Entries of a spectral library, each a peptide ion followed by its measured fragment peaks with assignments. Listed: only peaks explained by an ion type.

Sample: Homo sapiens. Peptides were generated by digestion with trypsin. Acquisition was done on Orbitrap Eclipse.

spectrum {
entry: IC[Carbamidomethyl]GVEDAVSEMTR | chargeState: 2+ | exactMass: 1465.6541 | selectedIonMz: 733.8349
#1 175.119=11% y1
#2 246.128=10% a2
#3 274.123=29% b2
#4 317.131=17% internal C[Carbamidomethyl]GV
#5 331.146=25% b3
#6 402.221=16% a4
#7 430.215=10% b4
#8 446.176=7% internal C[Carbamidomethyl]GVE
#9 623.290=27% y5
#10 722.358=25% y6
#11 793.397=24% y7
#12 908.425=42% y8
#13 1037.466=77% y9
#14 1136.523=13% y10
#15 1193.560=100% y11
#16 1353.575=9% y12
}
Chance of being right: 99%